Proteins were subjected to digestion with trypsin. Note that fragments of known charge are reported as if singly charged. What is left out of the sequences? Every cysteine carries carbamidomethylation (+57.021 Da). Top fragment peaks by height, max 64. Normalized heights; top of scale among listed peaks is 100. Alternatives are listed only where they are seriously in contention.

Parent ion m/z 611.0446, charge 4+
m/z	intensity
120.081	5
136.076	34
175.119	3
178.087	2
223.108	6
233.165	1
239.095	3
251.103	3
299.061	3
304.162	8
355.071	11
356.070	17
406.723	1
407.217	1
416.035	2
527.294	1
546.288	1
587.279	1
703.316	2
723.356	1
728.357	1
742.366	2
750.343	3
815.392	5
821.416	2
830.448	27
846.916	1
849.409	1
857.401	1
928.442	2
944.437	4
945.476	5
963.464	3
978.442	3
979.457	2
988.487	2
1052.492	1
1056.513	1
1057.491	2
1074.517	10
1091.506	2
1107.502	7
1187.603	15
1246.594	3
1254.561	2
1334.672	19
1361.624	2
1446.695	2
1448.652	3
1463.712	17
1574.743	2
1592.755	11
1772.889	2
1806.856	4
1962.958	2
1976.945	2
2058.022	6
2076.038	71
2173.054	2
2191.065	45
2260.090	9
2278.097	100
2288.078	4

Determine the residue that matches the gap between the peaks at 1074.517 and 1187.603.
They sit 113.086 apart, and that matches leucine or isoleucine (L/I) (residue mass 113.084).

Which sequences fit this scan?
#1 YSDIRDVEEFLEDQRLEER - 99%

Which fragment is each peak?
* 120.081 = imm(F)
* 136.076 = imm(Y)
* 175.119 = y1
* 223.108 = a2
* 251.103 = b2
* 304.162 = y2
* 406.723 = y6-H2O^2
* 407.217 = y6-NH3^2
* 527.294 = int QRLE
* 546.288 = y4
* 723.356 = y11-H2O^2
* 750.343 = b6
* 821.416 = a7
* 830.448 = y6
* 849.409 = b7
* 928.442 = y7-NH3
* 945.476 = y7
* 1056.513 = y8-H2O
* 1057.491 = y8-NH3
* 1074.517 = y8
* 1107.502 = b9
* 1187.603 = y9
* 1254.561 = b10
* 1334.672 = y10
* 1446.695 = y11-NH3
* 1463.712 = y11
* 1574.743 = y12-H2O
* 1592.755 = y12
* 1806.856 = y14
* 1962.958 = y15
* 2058.022 = y16-H2O
* 2076.038 = y16
* 2173.054 = y17-H2O
* 2191.065 = y17
* 2260.090 = y18-H2O
* 2278.097 = y18

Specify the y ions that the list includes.
y1, y2, y4, y6, y7, y8, y9, y10, y11, y12, y14, y15, y16, y17 and y18.